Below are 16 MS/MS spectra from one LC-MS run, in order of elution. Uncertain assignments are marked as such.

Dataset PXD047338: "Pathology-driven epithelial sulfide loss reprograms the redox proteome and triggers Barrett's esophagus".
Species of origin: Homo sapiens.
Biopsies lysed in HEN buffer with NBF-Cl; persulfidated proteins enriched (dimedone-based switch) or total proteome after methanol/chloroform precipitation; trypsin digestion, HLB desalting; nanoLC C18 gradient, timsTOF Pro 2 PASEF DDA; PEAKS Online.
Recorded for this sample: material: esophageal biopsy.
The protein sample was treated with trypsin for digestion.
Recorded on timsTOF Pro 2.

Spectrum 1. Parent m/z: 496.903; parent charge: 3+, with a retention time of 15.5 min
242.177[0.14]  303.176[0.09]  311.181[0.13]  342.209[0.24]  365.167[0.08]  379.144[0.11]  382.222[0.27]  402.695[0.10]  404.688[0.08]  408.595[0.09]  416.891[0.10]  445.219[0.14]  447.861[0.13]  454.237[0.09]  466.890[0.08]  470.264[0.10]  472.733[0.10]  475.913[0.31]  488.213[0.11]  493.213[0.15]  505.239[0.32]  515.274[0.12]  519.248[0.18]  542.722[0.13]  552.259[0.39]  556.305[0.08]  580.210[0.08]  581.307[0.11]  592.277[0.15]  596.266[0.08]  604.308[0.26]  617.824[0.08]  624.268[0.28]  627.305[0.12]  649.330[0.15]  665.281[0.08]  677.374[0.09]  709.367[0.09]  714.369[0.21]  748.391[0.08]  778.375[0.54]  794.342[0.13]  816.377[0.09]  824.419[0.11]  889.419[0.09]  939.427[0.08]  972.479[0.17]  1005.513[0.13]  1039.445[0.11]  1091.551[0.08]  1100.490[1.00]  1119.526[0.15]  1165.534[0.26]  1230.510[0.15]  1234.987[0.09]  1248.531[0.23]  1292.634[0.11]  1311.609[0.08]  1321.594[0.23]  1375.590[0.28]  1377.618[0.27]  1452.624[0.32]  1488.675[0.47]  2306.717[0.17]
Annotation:
m/z 505.24: y4
m/z 604.31: y5 +V
m/z 624.27: y10++
m/z 1375.59: y11 +K
m/z 488.21: y4-NH3
m/z 677.37: y6-CH4SO
m/z 1230.51: y10-NH3
Plausible peptides:
1. LKMPDM(diox)HVNM(ox)PK	outside chance, 20%
2. LKM(diox)PDMHVNM(ox)PK	outside chance, 15%
Too few site-determining ions to place the modification firmly.
Measured neutral mass: 1487.687 Da

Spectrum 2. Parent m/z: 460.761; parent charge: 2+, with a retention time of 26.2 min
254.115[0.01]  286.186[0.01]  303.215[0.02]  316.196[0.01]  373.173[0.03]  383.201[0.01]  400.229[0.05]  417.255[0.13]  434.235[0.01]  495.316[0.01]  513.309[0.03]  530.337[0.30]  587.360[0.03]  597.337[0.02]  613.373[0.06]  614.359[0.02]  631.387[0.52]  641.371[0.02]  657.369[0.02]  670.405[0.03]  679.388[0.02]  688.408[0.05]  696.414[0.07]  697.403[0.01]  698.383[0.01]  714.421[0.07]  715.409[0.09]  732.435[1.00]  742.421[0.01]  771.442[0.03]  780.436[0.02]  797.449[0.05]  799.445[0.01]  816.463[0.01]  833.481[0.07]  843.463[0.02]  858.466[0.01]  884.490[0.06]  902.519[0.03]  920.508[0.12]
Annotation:
m/z 303.22: y2 +KR
m/z 417.26: y3 +N
m/z 530.34: y4 +L
m/z 631.39: y5 +T
m/z 316.20: y5++
m/z 732.44: y6 +T
m/z 833.48: y7 +T
m/z 286.19: y2-NH3
m/z 400.23: y3-NH3
m/z 513.31: y4-NH3
m/z 613.37: y5-H2O
m/z 614.36: y5-NH3
m/z 714.42: y6-H2O
m/z 715.41: y6-NH3
m/z 816.46: y7-NH3
m/z 373.17: b4-H2O
m/z 920.51: precursor
Plausible peptides:
1. STTTLNKR	secure, 99%
Molecular formula: C37H69N13O14
Theoretical neutral mass: 919.5087 Da
Cleavages seen: 6 of 7
Species: Homo sapiens
Measured neutral mass: 919.507 Da
Peptide ends: one end was not made by the enzyme
Residues whose order the peaks leave open: K7-R8

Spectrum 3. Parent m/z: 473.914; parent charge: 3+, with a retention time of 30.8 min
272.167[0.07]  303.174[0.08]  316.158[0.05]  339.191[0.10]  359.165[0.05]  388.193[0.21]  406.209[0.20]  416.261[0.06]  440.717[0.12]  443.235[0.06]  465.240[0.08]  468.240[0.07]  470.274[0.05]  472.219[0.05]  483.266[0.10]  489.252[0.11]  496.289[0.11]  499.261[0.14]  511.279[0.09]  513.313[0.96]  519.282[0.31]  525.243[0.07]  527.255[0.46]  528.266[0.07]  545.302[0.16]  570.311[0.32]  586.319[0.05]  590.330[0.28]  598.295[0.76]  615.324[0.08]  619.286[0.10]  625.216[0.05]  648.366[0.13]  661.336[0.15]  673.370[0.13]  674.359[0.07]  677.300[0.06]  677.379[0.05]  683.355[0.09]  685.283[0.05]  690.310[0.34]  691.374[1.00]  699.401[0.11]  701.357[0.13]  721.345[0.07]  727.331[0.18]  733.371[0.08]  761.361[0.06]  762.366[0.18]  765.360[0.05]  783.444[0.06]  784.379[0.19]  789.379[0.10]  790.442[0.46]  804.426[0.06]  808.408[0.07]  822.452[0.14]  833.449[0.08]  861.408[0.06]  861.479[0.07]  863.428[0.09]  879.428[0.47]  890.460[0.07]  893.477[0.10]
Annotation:
m/z 303.17: y2 +QR
m/z 416.26: y3 +L
m/z 513.31: y4 +P
m/z 822.45: y7 +ET(-h2o)P
m/z 893.48: y8 +A
m/z 359.17: b3 +DRS
m/z 527.26: b5 +PA
m/z 598.30: b6 +A
m/z 727.33: b7 +E
m/z 496.29: y4-NH3
m/z 804.43: y7-H2O
m/z 499.26: a5
m/z 468.24: precursor-NH3+++
Plausible peptides:
1. DRSPAAET(-h2o)PPLQR	probable, 85%
Molecular formula: C60H98N20O20
Theoretical neutral mass: 1418.7266 Da
Cleavages seen: 7 of 12
Species: Homo sapiens
Measured neutral mass: 1418.720 Da
Residues whose order the peaks leave open: D1-S3, P4-A5, T8-P9, Q12-R13

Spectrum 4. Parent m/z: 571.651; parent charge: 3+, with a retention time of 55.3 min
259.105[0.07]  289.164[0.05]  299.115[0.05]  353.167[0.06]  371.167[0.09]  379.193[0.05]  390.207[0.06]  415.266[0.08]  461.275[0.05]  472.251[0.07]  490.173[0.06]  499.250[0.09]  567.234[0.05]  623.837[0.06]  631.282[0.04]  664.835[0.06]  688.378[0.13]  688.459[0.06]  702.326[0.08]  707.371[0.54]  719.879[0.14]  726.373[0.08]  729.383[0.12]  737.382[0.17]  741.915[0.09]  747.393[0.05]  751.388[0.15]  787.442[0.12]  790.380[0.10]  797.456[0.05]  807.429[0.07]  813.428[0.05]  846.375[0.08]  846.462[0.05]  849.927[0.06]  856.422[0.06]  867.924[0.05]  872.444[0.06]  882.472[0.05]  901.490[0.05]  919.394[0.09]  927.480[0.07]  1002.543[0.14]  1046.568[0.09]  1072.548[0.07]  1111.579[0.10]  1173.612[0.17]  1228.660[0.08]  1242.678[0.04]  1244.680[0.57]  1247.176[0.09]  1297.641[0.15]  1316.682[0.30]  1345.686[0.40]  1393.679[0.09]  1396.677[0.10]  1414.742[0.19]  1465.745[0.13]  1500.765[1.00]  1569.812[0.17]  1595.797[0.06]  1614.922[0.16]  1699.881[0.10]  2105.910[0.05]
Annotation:
m/z 390.21: y3 +WGK
m/z 688.38: y6 +K(fo)AA
m/z 787.44: y7 +V
m/z 901.49: y8 +N
m/z 1002.54: y9 +T
m/z 1316.68: y12 +ADK
m/z 707.37: y13++ +P
m/z 1500.77: y14 +S
m/z 807.43: y15++ +L
Plausible peptides:
1. VLSPADKTNVK(fo)AAWGK	probable, 85%
Molecular formula: C77H125N21O23
Theoretical neutral mass: 1711.9257 Da
Cleavages seen: 9 of 15
Species: Homo sapiens
Measured neutral mass: 1711.931 Da
Residues whose order the peaks leave open: A5-K7, K11-A13, W14-K16

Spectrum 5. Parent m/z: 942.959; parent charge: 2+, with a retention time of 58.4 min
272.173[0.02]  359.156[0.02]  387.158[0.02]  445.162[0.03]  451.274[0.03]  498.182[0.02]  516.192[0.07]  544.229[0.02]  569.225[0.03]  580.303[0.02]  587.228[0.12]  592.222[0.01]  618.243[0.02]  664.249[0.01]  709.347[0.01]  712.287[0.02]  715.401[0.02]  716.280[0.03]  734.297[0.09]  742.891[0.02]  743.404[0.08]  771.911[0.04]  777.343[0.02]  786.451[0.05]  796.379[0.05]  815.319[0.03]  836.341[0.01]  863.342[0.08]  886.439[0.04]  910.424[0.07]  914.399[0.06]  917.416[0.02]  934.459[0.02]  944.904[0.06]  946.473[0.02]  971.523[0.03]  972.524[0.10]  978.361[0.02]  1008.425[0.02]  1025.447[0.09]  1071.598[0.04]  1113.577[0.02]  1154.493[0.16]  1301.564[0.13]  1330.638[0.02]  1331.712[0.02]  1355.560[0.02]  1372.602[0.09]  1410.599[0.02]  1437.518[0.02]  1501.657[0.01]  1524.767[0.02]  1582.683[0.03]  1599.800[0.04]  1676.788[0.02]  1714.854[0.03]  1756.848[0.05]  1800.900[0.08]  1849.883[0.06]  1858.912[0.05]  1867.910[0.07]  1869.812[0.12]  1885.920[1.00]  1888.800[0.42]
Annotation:
m/z 272.17: y2 +PR
m/z 715.40: y7
m/z 786.45: y8 +A
m/z 972.52: y10 +GQ(deam)
m/z 1071.60: y11 +V
m/z 1331.71: y13 +PY
m/z 743.40: y15++ +PG
m/z 771.91: y16++ +G
m/z 1599.80: y17 +G
m/z 1524.77: y16-H2O
m/z 934.46: precursor-NH3++
Plausible peptides:
1. NGNGGPGPYVGQ(deam)AGTATLPR	favoured, 70%
Measured neutral mass: 1883.903 Da

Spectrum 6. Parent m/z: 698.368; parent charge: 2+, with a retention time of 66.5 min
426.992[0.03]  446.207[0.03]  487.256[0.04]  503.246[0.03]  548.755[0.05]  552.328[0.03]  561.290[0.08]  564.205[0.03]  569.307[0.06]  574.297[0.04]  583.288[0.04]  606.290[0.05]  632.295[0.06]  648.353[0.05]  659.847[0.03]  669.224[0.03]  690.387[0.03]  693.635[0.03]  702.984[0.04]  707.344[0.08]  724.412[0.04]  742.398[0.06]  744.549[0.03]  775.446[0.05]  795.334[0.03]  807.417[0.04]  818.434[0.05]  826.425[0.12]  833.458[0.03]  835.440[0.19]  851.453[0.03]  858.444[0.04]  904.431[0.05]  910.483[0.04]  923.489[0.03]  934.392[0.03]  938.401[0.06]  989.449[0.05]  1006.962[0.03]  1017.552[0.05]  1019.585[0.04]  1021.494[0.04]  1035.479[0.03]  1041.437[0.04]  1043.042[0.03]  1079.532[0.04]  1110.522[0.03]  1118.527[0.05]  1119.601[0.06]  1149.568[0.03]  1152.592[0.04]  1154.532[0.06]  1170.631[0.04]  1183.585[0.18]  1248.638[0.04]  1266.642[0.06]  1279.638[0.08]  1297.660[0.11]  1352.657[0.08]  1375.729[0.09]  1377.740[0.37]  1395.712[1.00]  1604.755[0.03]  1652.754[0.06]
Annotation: no ion series assigned
Plausible peptides: no confident match
Measured neutral mass: 1394.721 Da

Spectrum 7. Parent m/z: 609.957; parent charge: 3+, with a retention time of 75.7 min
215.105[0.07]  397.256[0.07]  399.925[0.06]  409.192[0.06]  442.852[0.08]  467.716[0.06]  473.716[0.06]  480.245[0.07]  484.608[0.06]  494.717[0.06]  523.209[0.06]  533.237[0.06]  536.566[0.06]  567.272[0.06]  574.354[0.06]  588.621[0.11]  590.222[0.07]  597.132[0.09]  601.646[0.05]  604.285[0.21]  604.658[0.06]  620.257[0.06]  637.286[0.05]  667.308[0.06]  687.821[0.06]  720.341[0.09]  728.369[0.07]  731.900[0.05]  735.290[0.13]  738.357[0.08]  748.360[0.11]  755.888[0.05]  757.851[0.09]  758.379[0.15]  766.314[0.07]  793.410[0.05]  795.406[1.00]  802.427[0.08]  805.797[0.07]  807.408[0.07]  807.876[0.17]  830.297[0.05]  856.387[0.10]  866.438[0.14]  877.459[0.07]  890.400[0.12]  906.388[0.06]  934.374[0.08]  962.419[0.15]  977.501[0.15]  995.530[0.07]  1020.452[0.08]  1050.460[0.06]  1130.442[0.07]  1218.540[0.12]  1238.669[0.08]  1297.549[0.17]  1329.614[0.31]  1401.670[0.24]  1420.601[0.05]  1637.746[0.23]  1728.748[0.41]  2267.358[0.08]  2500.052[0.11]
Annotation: no ion series assigned
Plausible peptides: none found
Measured neutral mass: 1826.849 Da

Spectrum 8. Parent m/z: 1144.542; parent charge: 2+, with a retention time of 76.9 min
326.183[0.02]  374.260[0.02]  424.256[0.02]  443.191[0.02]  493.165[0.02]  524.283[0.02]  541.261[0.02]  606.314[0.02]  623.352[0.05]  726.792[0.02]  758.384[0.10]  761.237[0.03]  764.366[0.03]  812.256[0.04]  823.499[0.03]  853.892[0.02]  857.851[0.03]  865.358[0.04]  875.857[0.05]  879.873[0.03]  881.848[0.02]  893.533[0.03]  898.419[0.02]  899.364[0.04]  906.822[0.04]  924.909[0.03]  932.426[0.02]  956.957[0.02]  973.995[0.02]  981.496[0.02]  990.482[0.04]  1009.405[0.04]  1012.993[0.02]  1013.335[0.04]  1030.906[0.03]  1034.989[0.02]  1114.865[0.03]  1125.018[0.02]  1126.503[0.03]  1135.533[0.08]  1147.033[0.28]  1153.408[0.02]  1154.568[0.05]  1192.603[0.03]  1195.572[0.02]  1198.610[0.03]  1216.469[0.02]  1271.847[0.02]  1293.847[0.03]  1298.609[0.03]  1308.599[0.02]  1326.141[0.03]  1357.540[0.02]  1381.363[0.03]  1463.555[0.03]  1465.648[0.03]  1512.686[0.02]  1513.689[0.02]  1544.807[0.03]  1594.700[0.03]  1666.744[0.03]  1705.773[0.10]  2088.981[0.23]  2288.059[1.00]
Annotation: no ion series assigned
Plausible peptides: unknown
Measured neutral mass: 2287.069 Da

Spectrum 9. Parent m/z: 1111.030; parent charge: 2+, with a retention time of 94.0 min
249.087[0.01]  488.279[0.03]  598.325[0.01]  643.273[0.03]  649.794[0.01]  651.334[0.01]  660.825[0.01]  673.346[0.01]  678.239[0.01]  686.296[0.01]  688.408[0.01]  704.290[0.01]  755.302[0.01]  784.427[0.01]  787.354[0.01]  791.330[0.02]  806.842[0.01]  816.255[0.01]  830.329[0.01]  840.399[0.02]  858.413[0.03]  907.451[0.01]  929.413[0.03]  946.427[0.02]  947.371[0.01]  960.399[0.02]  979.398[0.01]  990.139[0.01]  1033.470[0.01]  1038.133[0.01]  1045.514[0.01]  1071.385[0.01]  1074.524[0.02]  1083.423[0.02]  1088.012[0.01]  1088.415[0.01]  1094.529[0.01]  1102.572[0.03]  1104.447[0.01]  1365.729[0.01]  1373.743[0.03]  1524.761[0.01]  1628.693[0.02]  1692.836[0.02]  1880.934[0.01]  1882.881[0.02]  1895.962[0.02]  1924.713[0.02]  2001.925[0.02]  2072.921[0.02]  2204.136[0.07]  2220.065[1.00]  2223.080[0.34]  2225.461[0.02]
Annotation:
m/z 488.28: y4
m/z 688.41: y6 +TV
m/z 1074.52: y9 +QEE
m/z 1373.74: y12 +VSI
m/z 643.27: b6
m/z 946.43: b9 +FGV
m/z 1033.47: b10 +S
m/z 1045.51: y19-NH3++
m/z 830.33: b8-NH3
m/z 929.41: b9-NH3
Plausible peptides:
1. IEDGNNFGVSIQEETVAELR isolated at M+1	outside chance, 25%
2. IEDGNNFGVSIQ(deam)EETVAELR	outside chance, 20%
3. IEDGNN(deam)FGVSIQEETVAELR	outside chance, 10%
Measured neutral mass: 2220.045 Da (M+1 peak)

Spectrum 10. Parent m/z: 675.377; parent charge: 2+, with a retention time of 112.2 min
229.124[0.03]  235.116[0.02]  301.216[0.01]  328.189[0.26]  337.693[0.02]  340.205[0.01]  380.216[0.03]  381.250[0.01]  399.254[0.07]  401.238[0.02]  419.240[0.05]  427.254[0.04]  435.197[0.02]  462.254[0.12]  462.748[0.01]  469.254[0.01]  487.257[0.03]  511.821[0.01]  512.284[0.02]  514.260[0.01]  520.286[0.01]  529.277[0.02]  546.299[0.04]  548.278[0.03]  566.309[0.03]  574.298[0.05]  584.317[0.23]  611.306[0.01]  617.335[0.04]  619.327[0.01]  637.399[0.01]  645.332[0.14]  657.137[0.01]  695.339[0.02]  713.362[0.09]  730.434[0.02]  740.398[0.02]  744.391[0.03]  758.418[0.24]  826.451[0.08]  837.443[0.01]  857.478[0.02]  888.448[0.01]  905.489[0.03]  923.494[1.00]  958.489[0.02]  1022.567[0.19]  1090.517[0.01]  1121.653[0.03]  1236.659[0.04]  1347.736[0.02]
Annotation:
m/z 487.26: y4
m/z 584.32: y5 +P
m/z 713.36: y6 +E
m/z 826.45: y7 +I
m/z 923.49: y8 +P
m/z 462.25: y8++
m/z 1022.57: y9 +V
m/z 1121.65: y10 +V
m/z 1236.66: y11 +D
m/z 328.19: b3 +IDV
m/z 427.25: b4 +V
m/z 637.40: b6 +PI
m/z 469.25: y4-H2O
m/z 695.34: y6-H2O
m/z 905.49: y8-H2O
m/z 419.24: int PHAL
m/z 435.20: int EPHA
m/z 574.30: int PIEPH
m/z 645.33: int PIEPHA
Plausible peptides:
1. IDVVPIEPHALF	secure, 99%
Molecular formula: C65H100N14O17
Theoretical neutral mass: 1348.7391 Da
Cleavages seen: 8 of 11
Species: Homo sapiens
Measured neutral mass: 1348.739 Da
Peptide ends: one end was not made by the enzyme
Residues whose order the peaks leave open: H9-F12

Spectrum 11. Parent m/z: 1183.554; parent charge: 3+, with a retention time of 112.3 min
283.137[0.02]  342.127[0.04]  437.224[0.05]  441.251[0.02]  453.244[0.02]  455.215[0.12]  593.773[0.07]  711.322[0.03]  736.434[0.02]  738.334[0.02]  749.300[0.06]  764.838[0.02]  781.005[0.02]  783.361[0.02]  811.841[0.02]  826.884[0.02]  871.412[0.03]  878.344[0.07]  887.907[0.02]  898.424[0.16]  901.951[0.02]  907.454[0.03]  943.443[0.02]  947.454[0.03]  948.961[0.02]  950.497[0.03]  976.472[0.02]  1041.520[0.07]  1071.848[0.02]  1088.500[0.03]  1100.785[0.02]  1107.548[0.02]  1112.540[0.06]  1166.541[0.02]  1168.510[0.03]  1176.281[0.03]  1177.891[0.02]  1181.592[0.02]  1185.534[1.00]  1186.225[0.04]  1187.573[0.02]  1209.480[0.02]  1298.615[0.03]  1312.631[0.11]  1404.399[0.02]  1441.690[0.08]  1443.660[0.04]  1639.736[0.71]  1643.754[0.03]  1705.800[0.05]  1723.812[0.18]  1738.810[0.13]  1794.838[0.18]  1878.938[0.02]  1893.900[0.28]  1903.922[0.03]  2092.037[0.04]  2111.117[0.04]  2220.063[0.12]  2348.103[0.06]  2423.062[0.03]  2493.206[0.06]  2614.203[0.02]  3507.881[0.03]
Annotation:
m/z 749.30: y7
m/z 878.34: y8 +E
m/z 1088.50: y10 +PL
m/z 1185.53: y11 +P
m/z 1298.62: y12 +I
m/z 1639.74: y15 +PDE
m/z 1738.81: y16 +V
m/z 1041.52: b10
m/z 1112.54: b11 +A
m/z 1312.63: b13 +AE
m/z 1168.51: y11-NH3
m/z 1177.89: precursor-NH3+++
m/z 342.13: int PDE
m/z 455.22: int PDEI
Plausible peptides:
1. LGLGIDEDEVAAEEP(ox)NAAVPDEIPPLEGDEDASR	outside chance, 20%
2. LGLGIDEDEVAAEEPNAAVP(ox)DEIPPLEGDEDASR	outside chance, 5%
Too few site-determining ions to place the modification firmly.
Measured neutral mass: 3547.640 Da

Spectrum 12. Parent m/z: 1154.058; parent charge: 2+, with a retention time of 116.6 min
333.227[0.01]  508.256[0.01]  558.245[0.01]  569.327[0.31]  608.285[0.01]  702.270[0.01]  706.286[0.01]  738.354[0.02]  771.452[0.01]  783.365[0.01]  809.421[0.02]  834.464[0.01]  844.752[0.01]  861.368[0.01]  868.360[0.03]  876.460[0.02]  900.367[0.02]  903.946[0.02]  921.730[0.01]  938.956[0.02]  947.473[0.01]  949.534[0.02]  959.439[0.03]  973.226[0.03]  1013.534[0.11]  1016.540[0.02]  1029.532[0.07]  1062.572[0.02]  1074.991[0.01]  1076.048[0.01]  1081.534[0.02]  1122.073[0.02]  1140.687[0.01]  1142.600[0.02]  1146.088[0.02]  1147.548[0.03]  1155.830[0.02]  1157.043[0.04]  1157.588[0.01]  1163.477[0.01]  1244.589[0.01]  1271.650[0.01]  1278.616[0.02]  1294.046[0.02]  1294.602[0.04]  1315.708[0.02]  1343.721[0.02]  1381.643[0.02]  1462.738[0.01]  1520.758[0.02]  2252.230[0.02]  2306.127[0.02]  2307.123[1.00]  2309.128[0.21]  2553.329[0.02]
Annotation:
m/z 569.33: y5
m/z 1029.53: y9
m/z 1142.60: y10 +I
m/z 558.25: b7
m/z 1278.62: b13
m/z 2307.12: precursor
Plausible peptides:
1. GTEAAGAM(ox)FLEAIPM(diox)SIPPEVK	uncertain, 40%
Measured neutral mass: 2306.101 Da

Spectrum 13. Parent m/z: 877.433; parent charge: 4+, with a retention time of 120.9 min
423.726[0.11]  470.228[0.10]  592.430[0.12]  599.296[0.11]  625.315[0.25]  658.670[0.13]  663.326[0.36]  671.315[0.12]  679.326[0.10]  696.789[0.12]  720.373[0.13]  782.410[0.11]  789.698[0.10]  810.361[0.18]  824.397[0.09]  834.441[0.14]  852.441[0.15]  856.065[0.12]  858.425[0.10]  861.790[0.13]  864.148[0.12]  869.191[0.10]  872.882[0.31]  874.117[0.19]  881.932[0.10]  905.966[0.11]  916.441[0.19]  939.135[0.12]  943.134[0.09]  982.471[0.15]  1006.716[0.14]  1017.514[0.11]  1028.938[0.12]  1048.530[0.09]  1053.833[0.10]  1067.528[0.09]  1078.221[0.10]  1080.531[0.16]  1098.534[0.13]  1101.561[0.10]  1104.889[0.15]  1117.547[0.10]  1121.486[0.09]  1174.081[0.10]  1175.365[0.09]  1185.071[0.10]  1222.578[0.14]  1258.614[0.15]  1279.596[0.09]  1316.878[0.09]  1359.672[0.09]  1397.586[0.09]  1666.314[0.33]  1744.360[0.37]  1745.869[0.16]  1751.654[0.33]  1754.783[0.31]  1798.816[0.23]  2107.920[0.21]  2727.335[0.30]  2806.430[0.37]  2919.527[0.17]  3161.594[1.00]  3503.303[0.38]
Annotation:
m/z 663.33: y6
m/z 720.37: y13++
m/z 2806.43: y25
m/z 2919.53: y26 +I
m/z 1098.53: b11
m/z 1185.07: b22++
m/z 1258.61: b23++ +F
m/z 982.47: b27+++
m/z 1080.53: b11-H2O
m/z 2727.34: b25-H2O
Plausible peptides:
1. GDTANEIGQVLHFEN(deam)VKDVPFGFQTVTSDVNK	outside chance, 25%
2. GDTAN(deam)EIGQVLHFENVKDVPFGFQTVTSDVNK	outside chance, 5%
Too few site-determining ions to place the modification firmly.
Measured neutral mass: 3505.703 Da

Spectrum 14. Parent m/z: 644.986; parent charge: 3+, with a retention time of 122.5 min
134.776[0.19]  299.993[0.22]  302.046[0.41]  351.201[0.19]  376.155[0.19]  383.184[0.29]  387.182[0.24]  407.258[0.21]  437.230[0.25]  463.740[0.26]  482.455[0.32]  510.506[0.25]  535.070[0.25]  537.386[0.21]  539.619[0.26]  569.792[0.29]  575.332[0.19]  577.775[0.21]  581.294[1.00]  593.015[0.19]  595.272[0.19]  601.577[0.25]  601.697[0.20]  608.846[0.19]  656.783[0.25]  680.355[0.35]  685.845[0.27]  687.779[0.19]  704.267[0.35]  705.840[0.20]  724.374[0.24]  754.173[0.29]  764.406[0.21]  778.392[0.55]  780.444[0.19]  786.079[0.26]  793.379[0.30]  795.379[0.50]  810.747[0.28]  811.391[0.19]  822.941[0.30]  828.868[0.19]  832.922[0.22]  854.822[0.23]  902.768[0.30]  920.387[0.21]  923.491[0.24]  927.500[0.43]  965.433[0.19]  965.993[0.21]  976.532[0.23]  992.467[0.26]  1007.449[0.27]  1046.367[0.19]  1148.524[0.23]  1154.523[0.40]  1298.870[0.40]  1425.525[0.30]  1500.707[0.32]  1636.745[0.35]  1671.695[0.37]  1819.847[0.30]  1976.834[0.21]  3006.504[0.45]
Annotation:
m/z 581.29: y5
m/z 680.36: y6 +V
m/z 569.79: y10++
m/z 795.38: b8
m/z 1007.45: b10 +PD
m/z 1154.52: b11 +F
Plausible peptides:
1. SLVASLAEPDFVVTDFAK with an aluminium ion in place of three protons (+23.958 Da) (unlocalised)	outside chance, 30%
Measured neutral mass: 1931.936 Da

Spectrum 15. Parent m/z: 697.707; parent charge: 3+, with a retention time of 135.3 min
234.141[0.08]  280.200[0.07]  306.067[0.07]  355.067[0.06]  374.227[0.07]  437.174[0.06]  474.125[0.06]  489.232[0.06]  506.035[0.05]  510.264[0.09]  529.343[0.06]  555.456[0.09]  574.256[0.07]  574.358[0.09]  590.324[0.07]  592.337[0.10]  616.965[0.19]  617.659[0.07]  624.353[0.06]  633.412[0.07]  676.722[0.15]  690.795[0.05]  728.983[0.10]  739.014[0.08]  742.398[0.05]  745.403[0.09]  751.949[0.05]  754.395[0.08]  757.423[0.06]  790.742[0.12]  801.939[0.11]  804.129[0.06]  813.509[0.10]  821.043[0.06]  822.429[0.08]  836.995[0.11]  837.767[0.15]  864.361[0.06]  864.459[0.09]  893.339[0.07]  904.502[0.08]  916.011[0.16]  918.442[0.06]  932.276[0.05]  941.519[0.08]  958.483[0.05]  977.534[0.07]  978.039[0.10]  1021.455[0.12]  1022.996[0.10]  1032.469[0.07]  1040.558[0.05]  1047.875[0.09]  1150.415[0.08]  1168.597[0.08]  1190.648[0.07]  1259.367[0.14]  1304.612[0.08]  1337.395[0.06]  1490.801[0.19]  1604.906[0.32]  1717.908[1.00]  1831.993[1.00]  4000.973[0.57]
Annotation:
m/z 510.26: y4
m/z 745.40: y12++
m/z 801.94: y13++ +I
m/z 1717.91: y14 +D
m/z 916.01: y15++ +L
m/z 489.23: b4
Plausible peptides:
1. M(ox)LLDIKT(-h2o)RLEQEIATYR	outside chance, 15%
2. M(ox)LLDIKTRLE(-h2o)QEIATYR	outside chance, 10%
3. M(ox)LLDIKTRLEQE(-h2o)IATYR	outside chance, 10%
Too few site-determining ions to place the modification firmly.
Measured neutral mass: 2090.099 Da

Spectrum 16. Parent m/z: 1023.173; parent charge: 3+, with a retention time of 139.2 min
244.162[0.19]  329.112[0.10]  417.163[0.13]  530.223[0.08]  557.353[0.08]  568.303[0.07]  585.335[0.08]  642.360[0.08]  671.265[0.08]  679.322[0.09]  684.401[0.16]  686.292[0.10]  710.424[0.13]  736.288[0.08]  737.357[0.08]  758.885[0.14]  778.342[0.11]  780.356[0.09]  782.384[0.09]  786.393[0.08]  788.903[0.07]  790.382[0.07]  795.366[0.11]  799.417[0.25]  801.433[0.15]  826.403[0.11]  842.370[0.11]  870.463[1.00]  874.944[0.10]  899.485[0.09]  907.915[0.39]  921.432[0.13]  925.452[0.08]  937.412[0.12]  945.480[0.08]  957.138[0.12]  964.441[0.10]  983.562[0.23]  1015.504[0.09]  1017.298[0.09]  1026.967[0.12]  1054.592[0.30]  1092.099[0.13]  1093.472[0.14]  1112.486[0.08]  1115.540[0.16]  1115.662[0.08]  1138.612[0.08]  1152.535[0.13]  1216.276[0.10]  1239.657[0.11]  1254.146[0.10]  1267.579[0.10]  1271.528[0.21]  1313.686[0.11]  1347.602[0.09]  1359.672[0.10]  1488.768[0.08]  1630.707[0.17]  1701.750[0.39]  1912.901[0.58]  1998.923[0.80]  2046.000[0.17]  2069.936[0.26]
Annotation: no ion series assigned
Plausible peptides: unassigned
Measured neutral mass: 3066.497 Da